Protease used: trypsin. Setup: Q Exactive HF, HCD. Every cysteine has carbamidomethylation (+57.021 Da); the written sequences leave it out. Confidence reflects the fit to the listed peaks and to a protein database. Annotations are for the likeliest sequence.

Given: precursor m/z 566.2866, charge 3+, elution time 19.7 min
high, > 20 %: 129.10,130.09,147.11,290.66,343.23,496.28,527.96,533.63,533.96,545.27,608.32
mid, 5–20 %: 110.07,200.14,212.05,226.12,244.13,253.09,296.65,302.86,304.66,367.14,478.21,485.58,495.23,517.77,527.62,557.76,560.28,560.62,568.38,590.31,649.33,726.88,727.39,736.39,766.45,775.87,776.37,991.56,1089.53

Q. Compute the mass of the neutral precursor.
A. Computed: 1695.838 Da. Method: (m/z − 1.00728) × 3.

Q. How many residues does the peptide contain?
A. Peptide length = 14 residues.

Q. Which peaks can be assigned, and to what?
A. 147.11 is y1; 343.23 is y3; 568.38 is y5; 1089.53 is y9; 545.27 is y9^2; 244.13 is b2; 495.23 is b4; 608.32 is b5; 304.66 is b5^2; 775.87 is b13^2; 129.10 is y1-H2O; 130.09 is y1-NH3; 766.45 is y7-H3PO4; 991.56 is y9-H3PO4; 496.28 is y9-H3PO4^2; 226.12 is b2-H2O; 478.21 is b4-NH3; 590.31 is b5-H2O; 726.88 is b13-H3PO4^2; 533.63 is p-H3PO4^3; 560.28 is p-H2O^3; 560.62 is p-NH3^3; 253.09 is internal DH; 367.14 is internal DHN; 110.07 is immonium H; 727.39 is b13-H3PO4^2 M+1; 776.37 is b13^2 M+1

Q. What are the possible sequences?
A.
- KDHNIPQES(+79.97)PKPVK (confidence 0.99)